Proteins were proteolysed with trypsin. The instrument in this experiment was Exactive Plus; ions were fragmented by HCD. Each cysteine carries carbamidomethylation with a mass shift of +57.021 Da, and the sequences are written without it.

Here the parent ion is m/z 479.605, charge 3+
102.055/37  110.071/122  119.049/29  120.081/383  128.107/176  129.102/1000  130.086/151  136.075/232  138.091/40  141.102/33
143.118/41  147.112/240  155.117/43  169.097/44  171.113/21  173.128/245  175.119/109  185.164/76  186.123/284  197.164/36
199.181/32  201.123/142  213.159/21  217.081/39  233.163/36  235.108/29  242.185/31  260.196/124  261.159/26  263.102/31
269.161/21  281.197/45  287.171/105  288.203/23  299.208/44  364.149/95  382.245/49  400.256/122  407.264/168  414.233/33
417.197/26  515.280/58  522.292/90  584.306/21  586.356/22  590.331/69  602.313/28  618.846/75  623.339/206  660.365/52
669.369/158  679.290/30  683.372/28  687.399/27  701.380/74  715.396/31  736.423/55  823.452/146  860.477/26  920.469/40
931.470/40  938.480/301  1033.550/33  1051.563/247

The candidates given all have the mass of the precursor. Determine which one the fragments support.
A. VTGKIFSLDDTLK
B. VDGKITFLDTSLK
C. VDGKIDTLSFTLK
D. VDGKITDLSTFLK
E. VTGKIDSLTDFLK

Answer: E

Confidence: secure
Peak annotations:
y(1) 147.112
y(2) 260.196
y(3) 407.264
y(4) 522.292
y(5) 623.339
y(6) 736.423
y(7) 823.452
y(8) 938.480
y(9) 1051.563
y(10)++ 590.331
y(11)++ 618.846
y(12)++ 669.369
b(2) 201.123
b(7) 701.380
y(1)-H2O 129.102
y(1)-NH3 130.086
y(2)-H2O 242.185
y(8)-H2O 920.469
y(9)-H2O 1033.550
y(12)-H2O++ 660.365
b(7)-H2O 683.372
a(2) 173.128
int. GK 186.123
int. TD 217.081
int. FL-CO 233.163
int. DF-CO 235.108
int. FL 261.159
int. DF 263.102
int. TGK-H2O 269.161
int. TGK 287.171
int. GKI 299.208
int. TDF 364.149
int. TGKI 400.256
int. GKID 414.233
int. DSLT 417.197
Imm-F 120.081